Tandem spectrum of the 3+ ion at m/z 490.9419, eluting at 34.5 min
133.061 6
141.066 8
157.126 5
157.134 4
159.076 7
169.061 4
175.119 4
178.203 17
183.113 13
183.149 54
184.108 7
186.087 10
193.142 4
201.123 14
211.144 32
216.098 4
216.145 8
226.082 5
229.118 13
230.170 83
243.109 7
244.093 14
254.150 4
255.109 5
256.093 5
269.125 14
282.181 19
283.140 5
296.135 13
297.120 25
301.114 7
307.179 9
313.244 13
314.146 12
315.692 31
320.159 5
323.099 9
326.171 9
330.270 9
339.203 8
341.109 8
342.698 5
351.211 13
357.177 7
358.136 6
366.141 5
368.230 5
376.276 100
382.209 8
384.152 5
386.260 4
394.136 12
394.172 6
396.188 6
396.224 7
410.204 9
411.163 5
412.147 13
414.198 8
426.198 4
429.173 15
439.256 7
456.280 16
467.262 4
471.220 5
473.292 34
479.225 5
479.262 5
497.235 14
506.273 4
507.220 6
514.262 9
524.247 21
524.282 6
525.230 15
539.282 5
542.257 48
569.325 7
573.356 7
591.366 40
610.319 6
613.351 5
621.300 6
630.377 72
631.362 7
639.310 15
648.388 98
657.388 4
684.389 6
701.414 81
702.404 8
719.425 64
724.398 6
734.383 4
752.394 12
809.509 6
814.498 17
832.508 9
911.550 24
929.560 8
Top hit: LDQGGAPLAGTNK(+229.16) 0.99
Modified residues: a TMT 6/10/11-plex tag on K13
Calculated mass: 1469.8041 Da
Precursor error: -0.2 ppm
Matched intensity: 73%
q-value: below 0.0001
Source protein: Fructose-bisphosphate aldolase B (Aldob, Q91Y97)
Position in protein: 109-121
Protein's organism: Mus musculus
Precursor neutral mass: 1469.804 Da
Assigned peaks:
376.276: y1
591.366: y3
648.388: y4
719.425: y5
832.508: y6
929.560: y7
229.118: b2
357.177: b3
414.198: b4
471.220: b5
542.257: b6
639.310: b7
752.394: b8
473.292: y2-NH3
573.356: y3-H2O
630.377: y4-H2O
631.362: y4-NH3
315.692: y4-H2O²⁺
701.414: y5-H2O
702.404: y5-NH3
351.211: y5-H2O²⁺
814.498: y6-H2O
911.550: y7-H2O
456.280: y7-H2O²⁺
396.188: b4-H2O
524.247: b6-H2O
525.230: b6-NH3
621.300: b7-H2O
734.383: b8-H2O
201.123: a2
514.262: a6
724.398: a8
141.066: internal-GT-H2O
159.076: internal-GT
183.149: internal-PL-CO
186.087: internal-QG
211.144: internal-PL
216.098: internal-TN
243.109: internal-QGG
244.093: internal-DQ
282.181: internal-APL
283.140: internal-GGAP
301.114: internal-DQG
314.146: internal-QGGA
339.203: internal-GAPL
358.136: internal-DQGG
230.170: cleaved tag

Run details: The analysed material came from Mus musculus. Experimental condition: run type: fraction series; material: liver; genotype: Hlcs floxed; time: 24 h fasted; tmt mix: eGFP-injected control and iCre-injected Hlcs liver knockout; fraction: 21. Proteolytic enzyme: trypsin. These are HCD spectra acquired on Orbitrap Fusion Lumos.